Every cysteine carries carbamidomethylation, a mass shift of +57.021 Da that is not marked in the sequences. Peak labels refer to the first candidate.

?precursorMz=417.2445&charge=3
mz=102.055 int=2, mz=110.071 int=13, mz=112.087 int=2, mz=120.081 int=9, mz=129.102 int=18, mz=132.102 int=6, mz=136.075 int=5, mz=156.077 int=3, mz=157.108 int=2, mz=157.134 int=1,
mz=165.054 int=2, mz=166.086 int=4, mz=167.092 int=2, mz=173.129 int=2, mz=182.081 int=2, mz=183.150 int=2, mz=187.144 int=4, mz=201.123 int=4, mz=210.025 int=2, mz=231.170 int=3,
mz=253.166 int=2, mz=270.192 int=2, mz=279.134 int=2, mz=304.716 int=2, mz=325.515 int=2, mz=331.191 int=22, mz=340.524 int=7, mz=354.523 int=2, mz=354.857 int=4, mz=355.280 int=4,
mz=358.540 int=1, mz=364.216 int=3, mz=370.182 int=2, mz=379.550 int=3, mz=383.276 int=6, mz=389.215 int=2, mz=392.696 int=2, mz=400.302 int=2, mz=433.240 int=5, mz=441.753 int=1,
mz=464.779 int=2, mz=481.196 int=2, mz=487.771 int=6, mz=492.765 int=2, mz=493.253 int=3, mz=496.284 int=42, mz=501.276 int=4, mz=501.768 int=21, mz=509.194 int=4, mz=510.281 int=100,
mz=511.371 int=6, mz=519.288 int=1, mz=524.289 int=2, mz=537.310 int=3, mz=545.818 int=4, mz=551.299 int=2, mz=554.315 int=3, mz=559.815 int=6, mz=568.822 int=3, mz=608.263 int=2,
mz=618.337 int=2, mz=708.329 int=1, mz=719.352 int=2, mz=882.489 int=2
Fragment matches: 510.281 = b8(2+); 501.768 = b8-NH3(2+); 110.071 = immonium H; 383.276 = b3; 132.102 = y1; 511.371 = b4; 559.815 = b9(2+); 433.240 = b7-NH3(2+); 355.280 = a3; 501.276 = b8-H2O(2+); 509.194 = int PCNH; 231.170 = y2; 270.192 = b2; 608.263 = int PCNHV; 882.489 = b7; 112.087 = immonium R-NH3; 253.166 = b2-NH3; 551.299 = b9-NH3(2+); 370.182 = y6(2+); 304.716 = b5(2+); 441.753 = b7(2+)
Sequence: RIIKPCNHVL
ID confidence: firm
Mods: only the fixed ones
Calculated monoisotopic mass: 1248.7125 Da
Intensity explained: 50%
Cleavages seen: 7 of 9
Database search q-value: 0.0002
Measured neutral mass: 1248.712 Da
Order not fixed by the main ion series: R1-I2, C6-N7

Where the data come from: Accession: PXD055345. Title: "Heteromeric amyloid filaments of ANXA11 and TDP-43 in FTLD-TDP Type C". The specimen is from Homo sapiens. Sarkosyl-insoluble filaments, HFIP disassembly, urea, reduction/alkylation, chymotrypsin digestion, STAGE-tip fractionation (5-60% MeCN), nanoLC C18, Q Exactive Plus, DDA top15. Sample conditions: material: prefrontal cortex, sarkosyl-insoluble filament extract; clinical group: FTLD-TDP type C; extract: sarkosyl-insoluble, chymotrypsin digest; fraction: 1. Digested with chymotrypsin. Data were collected with HCD fragmentation on Q Exactive Plus.